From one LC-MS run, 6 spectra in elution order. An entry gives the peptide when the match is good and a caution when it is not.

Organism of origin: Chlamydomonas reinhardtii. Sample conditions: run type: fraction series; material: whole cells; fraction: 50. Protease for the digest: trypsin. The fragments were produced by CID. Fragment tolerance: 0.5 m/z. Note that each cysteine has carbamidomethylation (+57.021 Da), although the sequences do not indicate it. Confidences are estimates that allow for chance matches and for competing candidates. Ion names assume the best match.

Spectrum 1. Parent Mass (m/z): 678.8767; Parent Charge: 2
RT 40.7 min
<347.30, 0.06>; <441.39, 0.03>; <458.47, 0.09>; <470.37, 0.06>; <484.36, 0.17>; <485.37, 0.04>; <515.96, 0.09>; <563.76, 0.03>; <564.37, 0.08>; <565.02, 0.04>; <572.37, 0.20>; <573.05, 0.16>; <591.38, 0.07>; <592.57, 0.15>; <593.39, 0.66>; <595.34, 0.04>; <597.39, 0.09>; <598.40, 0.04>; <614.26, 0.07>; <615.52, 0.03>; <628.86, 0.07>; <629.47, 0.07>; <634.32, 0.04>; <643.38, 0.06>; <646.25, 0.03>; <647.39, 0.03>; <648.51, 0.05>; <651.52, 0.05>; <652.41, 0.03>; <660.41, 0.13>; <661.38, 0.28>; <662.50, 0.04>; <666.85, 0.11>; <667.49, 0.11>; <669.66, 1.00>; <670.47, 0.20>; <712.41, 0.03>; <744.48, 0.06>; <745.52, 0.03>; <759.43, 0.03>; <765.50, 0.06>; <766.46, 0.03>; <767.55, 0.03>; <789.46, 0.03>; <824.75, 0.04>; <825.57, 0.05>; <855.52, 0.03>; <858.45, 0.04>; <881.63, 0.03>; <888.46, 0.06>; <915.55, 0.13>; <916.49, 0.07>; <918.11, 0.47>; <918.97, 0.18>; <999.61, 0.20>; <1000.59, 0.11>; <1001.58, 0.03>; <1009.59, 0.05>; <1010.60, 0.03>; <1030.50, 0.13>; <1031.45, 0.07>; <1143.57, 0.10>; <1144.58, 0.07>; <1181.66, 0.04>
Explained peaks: 347.30 [y3], 484.36 [y4], 597.39 [y5], 744.48 [y6], 858.45 [y7], 915.55 [y8], 458.47 [y8(2+)], 1030.50 [y9], 515.96 [y9(2+)], 1143.57 [y10], 572.37 [y10(2+)], 628.86 [y11(2+)], 441.39 [b4], 759.43 [b7], 1009.59 [b9], 1181.66 [b11], 595.34 [b6-NH3], 855.52 [b8-NH3], 470.37 [a5], 669.66 [precursor-H2O(2+)], 485.37 [y4 M+1], 598.40 [y5 M+1], 745.52 [y6 M+1], 916.49 [y8 M+1], 1010.60 [b9 M+1], 1031.45 [y9 M+1], 1144.58 [y10 M+1]
Putative IDs:
  VLLDGNFIHATR selected as M+1, confident, 99%
Chemical formula: C61H98N18O17
Bonds covered: 10 of 11
Species: Chlamydomonas reinhardtii
Neutral mass: 1355.739 Da (M+1 peak)
Order not fixed by the main ion series: A10-T11

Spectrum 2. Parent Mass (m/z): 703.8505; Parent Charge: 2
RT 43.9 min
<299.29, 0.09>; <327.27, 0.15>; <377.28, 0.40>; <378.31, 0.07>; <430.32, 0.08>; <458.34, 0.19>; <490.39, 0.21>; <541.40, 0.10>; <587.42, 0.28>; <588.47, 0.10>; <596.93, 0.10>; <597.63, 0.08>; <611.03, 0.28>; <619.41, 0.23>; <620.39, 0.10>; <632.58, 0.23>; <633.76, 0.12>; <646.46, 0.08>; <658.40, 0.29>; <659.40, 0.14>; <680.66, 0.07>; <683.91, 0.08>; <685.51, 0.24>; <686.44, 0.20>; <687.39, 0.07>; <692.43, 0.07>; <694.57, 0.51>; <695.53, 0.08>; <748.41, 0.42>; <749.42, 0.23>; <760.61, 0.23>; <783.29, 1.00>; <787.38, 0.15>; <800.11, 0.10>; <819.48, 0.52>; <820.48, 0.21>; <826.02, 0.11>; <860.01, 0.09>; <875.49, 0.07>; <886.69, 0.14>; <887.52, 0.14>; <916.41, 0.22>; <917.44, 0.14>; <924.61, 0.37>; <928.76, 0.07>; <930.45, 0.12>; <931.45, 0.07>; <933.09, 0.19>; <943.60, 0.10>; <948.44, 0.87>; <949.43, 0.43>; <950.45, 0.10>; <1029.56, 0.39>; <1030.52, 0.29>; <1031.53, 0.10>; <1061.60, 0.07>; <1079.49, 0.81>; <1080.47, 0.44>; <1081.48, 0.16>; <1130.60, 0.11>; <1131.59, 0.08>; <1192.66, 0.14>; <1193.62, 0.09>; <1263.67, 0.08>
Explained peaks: 377.28 [y3], 490.39 [y4], 619.41 [y5], 748.41 [y6], 819.48 [y7], 948.44 [y8], 1079.49 [y9], 1192.66 [y10], 596.93 [y10(2+)], 1263.67 [y11], 632.58 [y11(2+)], 327.27 [b4], 458.34 [b5], 587.42 [b6], 658.40 [b7], 787.38 [b8], 916.41 [b9], 1029.56 [b10], 1130.60 [b11], 1061.60 [y9-H2O], 299.29 [a4], 430.32 [a5], 694.57 [precursor-H2O(2+)], 378.31 [y3 M+1], 588.47 [b6 M+1], 620.39 [y5 M+1], 659.40 [b7 M+1], 749.42 [y6 M+1], 820.48 [y7 M+1], 917.44 [b9 M+1], 949.43 [y8 M+1], 1030.52 [b10 M+1], 1080.47 [y9 M+1], 1131.59 [b11 M+1], 1193.62 [y10 M+1]
Putative IDs:
  AAALMEAEELTEK selected as M+1, confident, 99%
Chemical formula: C59H100N14O23S
Bonds covered: 10 of 12
Species: Chlamydomonas reinhardtii
Neutral mass: 1405.686 Da (M+1 peak)
Order not fixed by the main ion series: E12-K13

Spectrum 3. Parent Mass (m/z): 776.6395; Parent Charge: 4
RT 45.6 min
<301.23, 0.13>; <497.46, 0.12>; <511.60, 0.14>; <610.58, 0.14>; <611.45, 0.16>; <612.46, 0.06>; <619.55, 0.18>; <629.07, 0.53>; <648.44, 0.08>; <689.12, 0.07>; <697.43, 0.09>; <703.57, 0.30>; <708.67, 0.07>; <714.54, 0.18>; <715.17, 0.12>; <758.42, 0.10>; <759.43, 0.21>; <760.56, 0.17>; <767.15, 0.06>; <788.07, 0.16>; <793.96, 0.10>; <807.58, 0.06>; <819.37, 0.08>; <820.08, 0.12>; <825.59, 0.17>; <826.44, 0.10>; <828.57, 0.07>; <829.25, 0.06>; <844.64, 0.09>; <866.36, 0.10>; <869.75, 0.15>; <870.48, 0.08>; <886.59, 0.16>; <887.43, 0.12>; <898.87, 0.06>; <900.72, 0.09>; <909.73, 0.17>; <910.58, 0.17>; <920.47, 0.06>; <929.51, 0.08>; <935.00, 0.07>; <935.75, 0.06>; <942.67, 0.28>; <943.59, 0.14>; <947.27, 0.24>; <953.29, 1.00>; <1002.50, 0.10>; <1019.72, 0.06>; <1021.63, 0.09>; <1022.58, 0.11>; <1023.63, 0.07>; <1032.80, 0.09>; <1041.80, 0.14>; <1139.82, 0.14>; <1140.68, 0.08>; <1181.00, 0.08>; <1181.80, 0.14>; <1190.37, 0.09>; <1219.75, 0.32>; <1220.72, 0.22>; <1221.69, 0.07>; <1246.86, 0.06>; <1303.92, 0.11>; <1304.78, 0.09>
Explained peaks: 301.23 [y3], 497.46 [y5], 611.45 [y6], 825.59 [y8], 1021.63 [y10], 511.60 [y10(2+)], 1219.75 [y12], 610.58 [y12(2+)], 708.67 [y14(2+)], 929.51 [y18(2+)], 828.57 [y24(3+)], 866.36 [y25(3+)], 844.64 [b15(2+)], 942.67 [b17(2+)], 629.07 [b17(3+)], 1041.80 [b19(2+)], 1139.82 [b21(2+)], 1246.86 [b23(2+)], 1303.92 [b24(2+)], 935.00 [b26(3+)], 807.58 [y8-H2O], 920.47 [y18-H2O(2+)], 612.46 [y6 M+1], 826.44 [y8 M+1], 1220.72 [y12 M+1]
Putative IDs:
  VMEM(ox)LSNAHTDTFGHPVPTPVTLNPVPGK selected as M+1, tentative, 50%
  VM(ox)EMLSNAHTDTFGHPVPTPVTLNPVPGK selected as M+1, doubtful, 35%
  VM(ox)EMLSN(deam)AHTDTFGHPVPTPVTLNPVPGK, doubtful, 5%
Neutral mass: 3102.529 Da (M+1 peak)

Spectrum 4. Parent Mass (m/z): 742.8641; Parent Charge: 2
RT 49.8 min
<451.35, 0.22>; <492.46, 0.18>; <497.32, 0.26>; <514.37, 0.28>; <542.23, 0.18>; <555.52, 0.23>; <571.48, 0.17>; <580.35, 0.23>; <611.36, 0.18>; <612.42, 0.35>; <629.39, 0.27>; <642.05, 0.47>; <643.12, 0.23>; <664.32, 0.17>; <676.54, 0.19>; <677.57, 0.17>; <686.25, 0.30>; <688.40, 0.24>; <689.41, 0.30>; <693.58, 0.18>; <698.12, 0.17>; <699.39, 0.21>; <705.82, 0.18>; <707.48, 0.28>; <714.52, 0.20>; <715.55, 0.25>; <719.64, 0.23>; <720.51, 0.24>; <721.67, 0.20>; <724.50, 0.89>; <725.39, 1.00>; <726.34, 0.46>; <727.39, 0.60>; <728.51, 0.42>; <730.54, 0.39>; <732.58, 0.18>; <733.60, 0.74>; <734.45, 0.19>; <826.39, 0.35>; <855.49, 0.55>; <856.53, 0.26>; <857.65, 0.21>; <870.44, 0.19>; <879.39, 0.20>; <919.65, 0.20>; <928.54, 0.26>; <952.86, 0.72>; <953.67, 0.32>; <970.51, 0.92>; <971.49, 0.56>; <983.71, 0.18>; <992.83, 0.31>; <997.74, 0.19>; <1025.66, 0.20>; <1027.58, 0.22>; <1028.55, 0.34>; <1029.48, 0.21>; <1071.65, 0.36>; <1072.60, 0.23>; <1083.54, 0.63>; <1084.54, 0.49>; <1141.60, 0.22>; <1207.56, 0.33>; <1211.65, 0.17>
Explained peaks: 451.35 [y3], 580.35 [y4], 727.39 [y5], 855.49 [y7], 970.51 [y8], 1083.54 [y9], 1211.65 [y10], 642.05 [y11(2+)], 514.37 [b5], 629.39 [b6], 686.25 [b7], 497.32 [b5-NH3], 611.36 [b6-H2O], 733.60 [precursor-H2O(2+)], 856.53 [y7 M+1], 971.49 [y8 M+1], 1084.54 [y9 M+1]
Putative IDs:
  SNAQLDGAFEYLR selected as M+1, confident, 99%
Chemical formula: C65H98N18O22
Bonds covered: 9 of 12
Species: Chlamydomonas reinhardtii
Neutral mass: 1483.714 Da (M+1 peak)
Order not fixed by the main ion series: S1-N2, Y11-R13

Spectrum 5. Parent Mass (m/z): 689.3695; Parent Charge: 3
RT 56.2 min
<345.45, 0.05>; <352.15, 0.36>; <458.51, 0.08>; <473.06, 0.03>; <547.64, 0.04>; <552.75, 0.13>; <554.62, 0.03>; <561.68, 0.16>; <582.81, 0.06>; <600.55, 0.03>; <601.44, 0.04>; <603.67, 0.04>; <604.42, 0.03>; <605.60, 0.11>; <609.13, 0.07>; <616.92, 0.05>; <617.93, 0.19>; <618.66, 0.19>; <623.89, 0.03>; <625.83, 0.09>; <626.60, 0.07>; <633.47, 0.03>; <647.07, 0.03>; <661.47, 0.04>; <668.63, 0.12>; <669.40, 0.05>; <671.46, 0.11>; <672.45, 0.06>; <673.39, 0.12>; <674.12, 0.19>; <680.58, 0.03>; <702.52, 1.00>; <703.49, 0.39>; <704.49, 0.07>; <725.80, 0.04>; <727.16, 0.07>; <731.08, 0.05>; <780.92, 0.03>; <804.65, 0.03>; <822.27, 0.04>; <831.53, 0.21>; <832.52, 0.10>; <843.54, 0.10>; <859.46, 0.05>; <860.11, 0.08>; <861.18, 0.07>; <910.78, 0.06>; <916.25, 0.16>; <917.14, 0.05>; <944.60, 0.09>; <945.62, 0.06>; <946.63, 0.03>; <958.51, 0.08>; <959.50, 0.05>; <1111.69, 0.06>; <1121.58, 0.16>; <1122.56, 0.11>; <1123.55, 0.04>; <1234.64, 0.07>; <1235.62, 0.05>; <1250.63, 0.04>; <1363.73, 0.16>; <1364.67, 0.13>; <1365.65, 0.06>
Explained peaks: 458.51 [y4], 702.52 [y6], 352.15 [y6(2+)], 831.53 [y7], 944.60 [y8], 473.06 [y8(2+)], 859.46 [y14(2+)], 916.25 [y15(2+)], 671.46 [b6], 958.51 [b8], 1121.58 [b9], 561.68 [b9(2+)], 1234.64 [b10], 617.93 [b10(2+)], 1363.73 [b11], 731.08 [b12(2+)], 804.65 [b13(2+)], 673.39 [b11-H2O(2+)], 672.45 [b6 M+1], 703.49 [y6 M+1], 832.52 [y7 M+1], 945.62 [y8 M+1], 959.50 [b8 M+1], 1122.56 [b9 M+1], 1235.62 [b10 M+1], 1364.67 [b11 M+1]
Putative IDs:
  AYISVHWTYLEPFLVAR selected as M+1, confident, 99%
Chemical formula: C101H145N23O24
Bonds covered: 9 of 16
Species: Chlamydomonas reinhardtii
Neutral mass: 2065.087 Da (M+1 peak)
Order not fixed by the main ion series: A1-Y2, S4-H6, W7-T8, L14-R17

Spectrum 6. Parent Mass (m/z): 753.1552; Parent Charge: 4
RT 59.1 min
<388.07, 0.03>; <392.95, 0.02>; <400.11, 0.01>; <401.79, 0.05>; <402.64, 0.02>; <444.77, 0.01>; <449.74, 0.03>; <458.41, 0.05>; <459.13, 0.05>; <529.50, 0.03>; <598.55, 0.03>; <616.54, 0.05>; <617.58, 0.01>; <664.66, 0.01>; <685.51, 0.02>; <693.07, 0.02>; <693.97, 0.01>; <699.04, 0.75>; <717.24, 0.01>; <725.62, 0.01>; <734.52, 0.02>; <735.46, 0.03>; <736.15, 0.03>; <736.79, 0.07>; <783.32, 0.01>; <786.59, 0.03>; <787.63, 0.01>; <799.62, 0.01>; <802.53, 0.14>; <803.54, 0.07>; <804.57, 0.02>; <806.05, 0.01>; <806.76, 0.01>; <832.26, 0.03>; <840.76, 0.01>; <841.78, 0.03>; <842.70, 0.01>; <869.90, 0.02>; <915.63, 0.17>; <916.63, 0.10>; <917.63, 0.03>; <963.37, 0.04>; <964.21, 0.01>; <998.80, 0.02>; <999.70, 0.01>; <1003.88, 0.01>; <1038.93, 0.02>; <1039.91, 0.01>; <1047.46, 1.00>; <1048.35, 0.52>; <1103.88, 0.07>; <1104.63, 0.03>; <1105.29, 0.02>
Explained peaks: 841.78 [y15(2+)], 963.37 [y17(2+)], 1047.46 [y19(2+)], 1103.88 [y20(2+)], 529.50 [b4], 616.54 [b5], 802.53 [b6], 401.79 [b6(2+)], 915.63 [b7], 458.41 [b7(2+)], 617.58 [b5 M+1], 803.54 [b6 M+1], 916.63 [b7 M+1]
Putative IDs:
  RIMQSWLPANEALLEMIVYHLPSPAK selected as M+2, fairly confident, 90%
Chemical formula: C138H219N35O36S2
Bonds covered: 6 of 25
Species: Chlamydomonas reinhardtii
Neutral mass: 3008.592 Da (M+2 peak)
Order not fixed by the main ion series: R1-Q4, P8-A9, N10-E11, A12-K26